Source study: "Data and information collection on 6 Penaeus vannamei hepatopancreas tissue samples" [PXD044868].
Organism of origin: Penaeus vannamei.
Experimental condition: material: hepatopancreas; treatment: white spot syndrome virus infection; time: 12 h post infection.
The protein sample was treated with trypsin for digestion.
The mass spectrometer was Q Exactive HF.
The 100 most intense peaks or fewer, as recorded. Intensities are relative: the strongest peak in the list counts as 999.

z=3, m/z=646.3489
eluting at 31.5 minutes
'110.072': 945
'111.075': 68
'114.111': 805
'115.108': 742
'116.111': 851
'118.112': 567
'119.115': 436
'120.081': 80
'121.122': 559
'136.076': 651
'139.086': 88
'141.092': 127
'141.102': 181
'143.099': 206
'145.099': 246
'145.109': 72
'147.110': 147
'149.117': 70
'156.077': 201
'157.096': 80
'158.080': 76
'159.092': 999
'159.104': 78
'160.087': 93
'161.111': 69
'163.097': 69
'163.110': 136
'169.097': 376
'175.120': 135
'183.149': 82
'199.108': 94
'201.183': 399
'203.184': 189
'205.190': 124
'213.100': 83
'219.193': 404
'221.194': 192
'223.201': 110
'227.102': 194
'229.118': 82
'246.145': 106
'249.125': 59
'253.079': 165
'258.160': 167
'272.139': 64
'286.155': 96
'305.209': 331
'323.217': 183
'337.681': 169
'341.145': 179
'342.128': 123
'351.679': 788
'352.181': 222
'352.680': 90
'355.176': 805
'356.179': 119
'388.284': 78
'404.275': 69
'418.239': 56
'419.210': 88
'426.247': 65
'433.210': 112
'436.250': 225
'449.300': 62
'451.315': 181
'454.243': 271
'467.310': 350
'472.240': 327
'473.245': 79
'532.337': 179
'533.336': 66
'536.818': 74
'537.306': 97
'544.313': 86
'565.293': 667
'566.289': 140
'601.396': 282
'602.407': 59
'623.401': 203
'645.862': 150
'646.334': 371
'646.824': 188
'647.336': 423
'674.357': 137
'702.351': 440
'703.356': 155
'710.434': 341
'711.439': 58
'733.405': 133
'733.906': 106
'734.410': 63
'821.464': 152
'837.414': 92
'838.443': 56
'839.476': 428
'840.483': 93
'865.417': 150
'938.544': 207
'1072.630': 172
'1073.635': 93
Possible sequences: {"[+304.2054]-MEHYPAK[+304.2054]PENL": 0.99}
Mods: an iTRAQ 8-plex tag on the N-terminus and an iTRAQ 8-plex tag on K7
Error: -4.6 ppm
Explained intensity: 46%
Backbone bonds with an ion: 6 of 10
Order not fixed by the main ion series: P5-K7, P8-E9, N10-L11
Peak annotations: immonium H = 110.072, immonium H isotope = 111.075, reporter = 114.111, reporter = 115.108, reporter = 116.111, reporter = 118.112, reporter = 119.115, reporter = 121.122, immonium Y = 136.076, y2-NH3 = 229.118, y2 = 246.145, int. PEN = 341.145, b3++ = 351.679, b3++ isotope = 352.181, b3++ 2nd isotope = 352.680, b4++ = 433.210, b1 = 436.250, y4 = 472.240, y4 isotope = 473.245, y7++ = 536.818, a2 = 537.306, b2 = 565.293, int. PAK[+304.2054] = 601.396, a3 = 674.357, b3 = 702.351, b3 isotope = 703.356, b7++ = 733.405, b7++ isotope = 733.906, b7++ 2nd isotope = 734.410, b4 = 865.417, y7 = 1072.630, y7 isotope = 1073.635